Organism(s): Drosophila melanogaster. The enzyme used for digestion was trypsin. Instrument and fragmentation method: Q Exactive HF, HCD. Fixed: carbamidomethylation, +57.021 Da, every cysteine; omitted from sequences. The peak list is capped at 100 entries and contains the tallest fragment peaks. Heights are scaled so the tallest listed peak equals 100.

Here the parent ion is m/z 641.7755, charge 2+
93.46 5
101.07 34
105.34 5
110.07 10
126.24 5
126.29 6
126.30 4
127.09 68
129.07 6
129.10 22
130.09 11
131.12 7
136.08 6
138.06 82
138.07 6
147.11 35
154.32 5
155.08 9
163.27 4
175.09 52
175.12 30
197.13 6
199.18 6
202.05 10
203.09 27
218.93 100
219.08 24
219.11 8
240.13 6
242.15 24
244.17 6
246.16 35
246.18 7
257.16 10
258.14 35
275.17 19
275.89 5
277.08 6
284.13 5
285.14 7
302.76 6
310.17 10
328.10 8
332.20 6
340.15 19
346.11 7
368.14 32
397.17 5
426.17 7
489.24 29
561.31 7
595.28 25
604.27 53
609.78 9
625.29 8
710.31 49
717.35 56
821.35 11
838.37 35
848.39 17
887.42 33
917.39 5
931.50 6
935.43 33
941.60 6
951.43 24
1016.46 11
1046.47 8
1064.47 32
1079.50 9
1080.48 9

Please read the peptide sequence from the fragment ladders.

The precursor at m/z 641.7755 with charge 2+ has a neutral mass of 1281.536 Da.

y series, read from the C-terminus, starting from water plus a proton (19.018):
y1 175.12: +156.10 = R
y2 246.16: +71.04 = A
y4 489.24: +243.08 = possibly D + Q, or E + N
y5 604.27: +115.03 = D
y6 717.35: +113.08 = L/I
y7 848.39: +131.04 = M
y8 935.43: +87.04 = S
y9 1064.47: +129.04 = E
How far from the last y ion to MH+? 218.07 = possibly A + M(+15.99), or M + S

Partial sequence: [gap 218.07]ESMLD[gap 243.08]AR. Each L may be isoleucine.

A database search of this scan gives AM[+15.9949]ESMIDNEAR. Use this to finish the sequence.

218.07: AM[+15.9949], 218.073 by calculation
243.08: NE, 243.086 by calculation
Total: 1281.533 Da calculated, 1281.536 Da from the precursor.

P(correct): 99%
Interpreted peaks:
175.12 → y1
246.16 → y2
489.24 → y4
604.27 → y5
717.35 → y6
848.39 → y7
935.43 → y8
1064.47 → y9
219.08 → b2
1046.47 → y9-H2O
155.08 → b2-CH4SO
284.13 → b3-CH4SO
609.78 → parent-CH4SO^2